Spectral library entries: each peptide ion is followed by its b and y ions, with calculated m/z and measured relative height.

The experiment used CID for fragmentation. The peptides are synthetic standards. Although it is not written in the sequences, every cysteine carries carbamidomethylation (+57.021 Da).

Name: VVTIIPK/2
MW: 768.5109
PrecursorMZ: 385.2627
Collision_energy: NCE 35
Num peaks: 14
147.113 2 y1
199.144 31 b2
235.670 1 y4++
244.166 4 y2
286.194 1 y5++
300.192 3 b3
335.729 1 y6++
357.250 3 y3
413.276 1 b4
470.334 4 y4
526.360 2 b5
571.381 100 y5
623.413 1 b6
670.450 4 y6

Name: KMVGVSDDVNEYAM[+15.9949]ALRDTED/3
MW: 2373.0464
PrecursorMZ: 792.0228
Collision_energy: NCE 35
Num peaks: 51
258.154 1 b5++
260.143 1 b2
263.087 4 y2
318.135 1 y5++
359.184 2 b7++
359.211 2 b3
364.135 2 y3
410.196 2 y7++
416.233 1 b4
466.231 1 b9++
479.162 5 y4
515.301 7 b5
519.232 2 y9++
523.253 2 b10++
587.774 6 b11++
600.764 3 y10++
602.333 5 b6
635.263 25 y5
665.285 5 y11++
669.306 12 b12++
704.824 87 b13++
717.360 13 b7
722.306 3 y12++
748.347 94 y6
771.841 11 y13++
778.342 19 b14++
813.861 11 b15++
819.384 8 y7
829.354 2 y14++
832.387 3 b8
870.403 47 b16++
886.868 3 y15++
930.384 5 y16++
931.455 5 b9
948.453 96 b17++
966.420 8 y8
979.918 3 y17++
1005.967 27 b18++
1008.429 4 y18++
1037.457 7 y9
1045.498 5 b10
1056.490 100 b19++
1057.963 60 y19++
1121.012 26 b20++
1123.483 26 y20++
1174.541 4 b11
1200.520 2 y10
1329.563 1 y11
1337.604 2 b12
1408.641 1 b13
1555.677 1 b14

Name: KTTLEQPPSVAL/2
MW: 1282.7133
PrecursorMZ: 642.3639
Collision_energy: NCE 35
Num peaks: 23
203.139 5 y2
230.150 1 b2
302.207 1 y3
351.195 1 b6++
389.239 1 y4
444.282 6 b4
486.292 3 y5
491.764 1 b9++
541.298 15 b10++
573.324 13 b5
576.817 100 b11++
583.345 58 y6
701.383 51 b6
711.404 8 y7
798.436 4 b7
840.446 2 y8
895.488 1 b8
953.530 1 y9
982.520 3 b9
1054.578 2 y10
1081.589 25 b10
1152.626 4 b11
1155.626 3 y11

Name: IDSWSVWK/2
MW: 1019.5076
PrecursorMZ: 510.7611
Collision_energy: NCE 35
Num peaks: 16
147.113 1 y1
229.118 35 b2
260.150 1 y4++
316.150 7 b3
333.192 14 y2
353.190 1 y5++
396.706 3 y6++
432.261 5 y3
454.219 1 y7++
519.293 17 y4
589.262 1 b5
688.330 4 b6
705.372 13 y5
792.404 100 y6
874.409 3 b7
907.431 22 y7

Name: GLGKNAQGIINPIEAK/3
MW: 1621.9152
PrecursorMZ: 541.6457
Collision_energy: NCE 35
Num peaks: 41
171.113 5 b2
218.150 4 y2
228.134 5 b3
230.642 1 y4++
235.640 1 b5++
271.158 1 b6++
279.168 5 y5++
335.188 8 b7++
336.190 9 y6++
347.193 4 y3
356.229 8 b4
363.698 7 b8++
392.732 36 y7++
420.240 73 b9++
449.274 13 y8++
460.277 4 y4
470.272 2 b5
476.782 75 b10++
477.785 19 y9++
533.804 23 b11++
557.329 46 y5
577.332 1 y11++
582.330 2 b12++
634.354 1 y12++
638.872 7 b13++
669.368 15 b7
671.372 94 y6
698.401 2 y13++
703.394 15 b14++
726.912 100 y14++
738.912 5 b15++
783.454 1 y15++
784.456 93 y7
839.473 32 b9
897.540 2 y8
952.557 5 b10
954.562 15 y9
1066.600 1 b11
1082.620 1 y10
1163.653 1 b12
1267.700 1 y12

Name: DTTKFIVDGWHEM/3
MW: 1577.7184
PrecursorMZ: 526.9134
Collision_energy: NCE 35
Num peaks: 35
150.058 1 y1
208.584 1 y3++
217.082 14 b2
279.101 2 y2
297.150 2 b5++
301.623 3 y4++
318.130 1 b3
330.134 18 y5++
353.692 6 b6++
387.647 70 y6++
403.226 50 b7++
416.160 10 y3
437.182 34 y7++
446.225 4 b4
460.740 20 b8++
489.251 14 b9++
493.724 4 y8++
567.258 4 y9++
582.290 6 b10++
593.293 9 b5
602.239 22 y4
631.305 6 y10++
650.820 6 b11++
659.261 43 y5
681.829 96 y11++
706.377 75 b6
732.353 2 y12++
774.288 100 y6
805.445 26 b7
873.356 7 y7
920.472 4 b8
977.494 1 b9
986.440 1 y8
1133.508 1 y9
1300.632 1 b11

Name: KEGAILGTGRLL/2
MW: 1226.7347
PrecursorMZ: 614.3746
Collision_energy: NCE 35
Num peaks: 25
245.186 2 y2
258.145 1 b2
315.166 2 b3
335.200 1 b7++
365.235 1 y7++
386.203 7 b4
401.287 1 y3
414.235 3 b9++
457.295 5 y9++
458.309 2 y4
492.285 10 b10++
499.287 7 b5
548.827 100 b11++
550.327 6 y11++
559.356 2 y5
669.393 1 b7
729.462 9 y7
770.441 4 b8
827.462 1 b9
842.546 2 y8
913.583 2 y9
970.604 1 y10
983.563 6 b10
1096.647 2 b11
1099.647 9 y11

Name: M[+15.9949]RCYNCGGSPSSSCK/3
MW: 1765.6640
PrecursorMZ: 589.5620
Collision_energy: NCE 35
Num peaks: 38
241.107 1 y4++
284.623 1 y5++
304.144 2 b2
307.143 3 y2
314.123 1 b4++
333.150 41 y6++
371.144 11 b5++
376.666 7 y7++
394.175 5 y3
451.159 30 b6++
464.174 2 b3
479.670 13 b7++
481.208 7 y4
508.181 8 b8++
513.703 16 y10++
551.697 61 b9++
568.240 17 y5
570.724 13 y11++
600.223 1 b10++
627.238 5 b4
643.739 4 b11++
652.256 3 y12++
665.292 100 y6
687.255 2 b12++
732.271 2 y13++
741.281 14 b5
752.324 10 y7
809.346 16 y8
810.322 10 y14++
810.787 10 b14++
866.367 20 y9
901.311 4 b6
958.333 3 b7
1015.354 2 b8
1026.398 3 y10
1102.386 15 b9
1140.441 1 y11
1463.535 1 y13

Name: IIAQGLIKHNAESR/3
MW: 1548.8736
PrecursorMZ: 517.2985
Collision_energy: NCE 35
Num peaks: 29
175.119 15 y1
196.100 1 y3++
227.175 51 b2
262.151 9 y2
298.213 13 b3
357.170 23 y6++
391.194 8 y3
419.281 9 b8++
421.217 15 y7++
426.271 42 b4
462.231 16 y4
477.759 23 y8++
483.293 41 b5
487.811 11 b9++
534.301 10 y9++
544.832 14 b10++
562.812 100 y10++
576.274 23 y5
580.351 9 b11++
596.377 12 b6
626.841 72 y11++
644.872 40 b12++
709.461 12 b7
713.333 19 y6
718.902 58 y13++
837.556 5 b8
841.427 3 y7
954.512 1 y8
974.615 2 b9

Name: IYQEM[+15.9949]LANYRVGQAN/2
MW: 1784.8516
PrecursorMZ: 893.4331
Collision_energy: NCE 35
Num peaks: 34
277.155 2 b2
332.156 2 y3
389.178 10 y4
404.209 1 y7++
405.213 7 b3
461.230 1 y8++
488.246 24 y5
534.256 4 b4
553.291 1 y10++
644.347 100 y6
649.814 4 b10++
681.291 15 b5
691.330 2 y12++
699.348 6 b11++
727.858 3 b12++
755.359 27 y13++
791.888 77 b13++
794.375 27 b6
807.411 65 y7
827.406 70 b14++
865.412 69 b7
921.454 75 y8
979.455 31 b8
992.491 66 y9
1105.575 28 y10
1142.519 59 b9
1252.610 16 y11
1298.620 70 b10
1381.653 20 y12
1397.688 61 b11
1454.710 12 b12
1509.711 3 y13
1582.768 2 b13
1653.805 1 b14